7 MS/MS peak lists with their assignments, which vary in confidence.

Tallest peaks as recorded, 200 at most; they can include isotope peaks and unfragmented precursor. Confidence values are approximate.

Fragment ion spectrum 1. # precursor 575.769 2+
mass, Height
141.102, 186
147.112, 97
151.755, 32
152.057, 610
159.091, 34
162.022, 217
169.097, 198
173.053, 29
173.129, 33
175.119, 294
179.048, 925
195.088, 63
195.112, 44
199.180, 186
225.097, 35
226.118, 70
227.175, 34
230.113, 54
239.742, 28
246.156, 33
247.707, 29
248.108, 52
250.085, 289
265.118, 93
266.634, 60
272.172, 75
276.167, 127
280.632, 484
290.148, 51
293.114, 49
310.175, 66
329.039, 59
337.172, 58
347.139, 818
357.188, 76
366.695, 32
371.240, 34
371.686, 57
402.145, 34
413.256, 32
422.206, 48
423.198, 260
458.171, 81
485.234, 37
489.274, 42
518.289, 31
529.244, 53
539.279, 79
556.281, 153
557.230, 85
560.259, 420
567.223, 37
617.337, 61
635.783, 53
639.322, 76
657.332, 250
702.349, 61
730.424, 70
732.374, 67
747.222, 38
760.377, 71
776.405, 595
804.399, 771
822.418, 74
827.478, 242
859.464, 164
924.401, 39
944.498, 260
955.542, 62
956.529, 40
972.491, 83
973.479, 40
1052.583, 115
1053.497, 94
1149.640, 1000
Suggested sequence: RANVDTFPAC[Carbamidomethyl], probability 0.99
Specificity: one end was not made by the enzyme
Fragment matches: 179.048 -> y1; 250.085 -> y2; 347.139 -> y3; 556.281 -> b5; 639.322 -> b6-H2O; 657.332 -> b6; 776.405 -> a7; 804.399 -> b7; 944.498 -> a9; 972.491 -> b9

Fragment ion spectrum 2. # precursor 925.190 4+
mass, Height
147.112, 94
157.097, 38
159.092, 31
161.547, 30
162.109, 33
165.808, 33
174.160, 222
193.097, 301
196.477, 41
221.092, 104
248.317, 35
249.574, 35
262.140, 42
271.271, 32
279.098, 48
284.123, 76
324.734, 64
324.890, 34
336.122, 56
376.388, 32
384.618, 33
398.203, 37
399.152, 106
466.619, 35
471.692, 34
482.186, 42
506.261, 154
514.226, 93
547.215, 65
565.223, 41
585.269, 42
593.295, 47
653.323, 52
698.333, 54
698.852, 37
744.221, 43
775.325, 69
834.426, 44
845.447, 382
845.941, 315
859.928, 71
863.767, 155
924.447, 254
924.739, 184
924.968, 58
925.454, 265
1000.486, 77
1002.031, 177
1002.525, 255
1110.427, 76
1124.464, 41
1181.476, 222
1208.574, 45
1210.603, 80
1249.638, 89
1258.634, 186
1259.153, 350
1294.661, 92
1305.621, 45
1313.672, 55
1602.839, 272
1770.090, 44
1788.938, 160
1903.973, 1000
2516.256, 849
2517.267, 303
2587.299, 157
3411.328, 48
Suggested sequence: GYDPGEDTFQAPSGSGQVDVSPSSDRLQLLSPFDK with an M+1 precursor, probability 0.90
Fragment matches: 147.112 -> y1; 193.097 -> a2; 221.092 -> b2; 262.140 -> y2; 279.098 -> internal YD; 284.123 -> internal PGE; 336.122 -> b3; 399.152 -> internal DPGE; 506.261 -> y4; 514.226 -> internal PSGSGQ; 593.295 -> y5; 845.447 -> y15(2+); 845.941 -> y15(2+) iso1; 1002.031 -> y18(2+); 1002.525 -> y18(2+) iso1; 1110.427 -> b10; 1181.476 -> b11; 1249.638 -> y24-H2O(2+); 1258.634 -> y24(2+); 1602.839 -> y14; 1788.938 -> y16; 1903.973 -> y17; 2516.256 -> y24; 2517.267 -> y24 iso1; 2587.299 -> y25

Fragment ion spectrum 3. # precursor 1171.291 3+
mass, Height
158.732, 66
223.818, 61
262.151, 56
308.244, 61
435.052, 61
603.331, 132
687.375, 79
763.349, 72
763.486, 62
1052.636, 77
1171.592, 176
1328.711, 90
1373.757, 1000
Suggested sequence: GPAPAAATPARPAAQPGNVNVAGTPAPTGTPAVAPAAPR with an M+1 precursor, probability 0.60
Fragment matches: 603.331 -> y13(2+); 687.375 -> y15(2+); 1328.711 -> b15; 1373.757 -> y15

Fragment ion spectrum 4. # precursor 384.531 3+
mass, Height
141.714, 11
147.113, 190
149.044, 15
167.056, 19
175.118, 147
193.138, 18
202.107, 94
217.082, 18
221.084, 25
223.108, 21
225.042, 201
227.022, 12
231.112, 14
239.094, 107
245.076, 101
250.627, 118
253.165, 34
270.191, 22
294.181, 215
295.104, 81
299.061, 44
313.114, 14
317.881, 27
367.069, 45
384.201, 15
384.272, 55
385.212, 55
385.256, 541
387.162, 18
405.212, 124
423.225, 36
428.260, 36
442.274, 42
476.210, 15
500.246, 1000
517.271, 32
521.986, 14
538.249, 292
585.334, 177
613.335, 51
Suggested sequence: LRDDIDEFK with an M+1 precursor, probability 0.99
Fragment matches: 147.113 -> y1; 217.082 -> internal DE-CO; 245.076 -> internal DE; 250.627 -> b4(2+); 253.165 -> b2-NH3; 270.191 -> b2; 294.181 -> y2; 387.162 -> internal RDD; 405.212 -> y3-H2O; 423.225 -> y3; 500.246 -> b4; 538.249 -> y4; 585.334 -> a5; 613.335 -> b5

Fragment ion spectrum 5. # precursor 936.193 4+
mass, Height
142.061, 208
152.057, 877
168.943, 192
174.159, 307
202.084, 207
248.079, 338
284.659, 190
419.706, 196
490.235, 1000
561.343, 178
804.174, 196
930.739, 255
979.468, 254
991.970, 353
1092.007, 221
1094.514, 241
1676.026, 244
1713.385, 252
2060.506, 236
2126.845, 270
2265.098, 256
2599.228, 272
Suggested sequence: SGGLYDTPGC[Carbamidomethyl]PTLPHHLIALC[Carbamidomethyl]DISADPGGSVEFMR with an M+1 precursor, probability 0.60
Fragment matches: 202.084 -> b3; 490.235 -> y9(2+); 979.468 -> y9; 1094.514 -> y10

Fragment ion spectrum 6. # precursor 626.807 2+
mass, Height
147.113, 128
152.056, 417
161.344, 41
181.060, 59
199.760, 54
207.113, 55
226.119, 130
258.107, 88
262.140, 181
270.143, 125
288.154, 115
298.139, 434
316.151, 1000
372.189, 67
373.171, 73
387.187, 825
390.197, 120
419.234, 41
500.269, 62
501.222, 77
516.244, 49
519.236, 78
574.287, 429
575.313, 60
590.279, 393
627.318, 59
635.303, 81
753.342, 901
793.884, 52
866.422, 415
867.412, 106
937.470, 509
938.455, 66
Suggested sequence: [Formyl]-TSVAIYAEQDK, probability 0.85
Fragment matches: 147.113 -> y1; 258.107 -> internal EQ; 262.140 -> y2; 288.154 -> a3; 298.139 -> b3-H2O; 316.151 -> b3; 372.189 -> y3-H2O; 373.171 -> y3-NH3; 387.187 -> b4; 390.197 -> y3; 500.269 -> b5; 501.222 -> y4-H2O; 519.236 -> y4; 590.279 -> y5; 753.342 -> y6; 866.422 -> y7; 937.470 -> y8

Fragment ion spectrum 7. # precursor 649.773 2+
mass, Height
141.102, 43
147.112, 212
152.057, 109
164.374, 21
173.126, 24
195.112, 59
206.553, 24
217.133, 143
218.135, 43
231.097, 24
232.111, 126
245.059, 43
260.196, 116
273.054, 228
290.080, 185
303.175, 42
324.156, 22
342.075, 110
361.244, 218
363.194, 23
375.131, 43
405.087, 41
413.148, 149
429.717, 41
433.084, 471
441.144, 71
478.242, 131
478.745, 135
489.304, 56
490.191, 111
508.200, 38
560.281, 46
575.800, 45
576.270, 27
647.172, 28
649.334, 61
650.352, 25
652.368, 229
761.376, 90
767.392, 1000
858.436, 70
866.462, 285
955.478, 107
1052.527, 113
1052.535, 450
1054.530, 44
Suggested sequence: C[Pyro-carbamidomethyl]EC[Carbamidomethyl]VDYQTLK, probability 0.75
Fragment matches: 147.112 -> y1; 245.059 -> a2; 260.196 -> y2; 273.054 -> b2; 290.080 -> internal EC[Carbamidomethyl]; 361.244 -> y3; 375.131 -> internal C[Carbamidomethyl]VD; 405.087 -> a3; 433.084 -> b3; 489.304 -> y4; 508.200 -> internal DYQT; 647.172 -> b5; 652.368 -> y5; 767.392 -> y6; 866.462 -> y7

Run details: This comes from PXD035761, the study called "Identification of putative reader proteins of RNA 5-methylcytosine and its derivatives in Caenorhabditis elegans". In terms of species, the sample is from Caenorhabditis elegans. For digestion, trypsin was used. The spectra were recorded on Q Exactive. Fragment m/z values are singly charged equivalents where a charge could be assigned, and as recorded otherwise.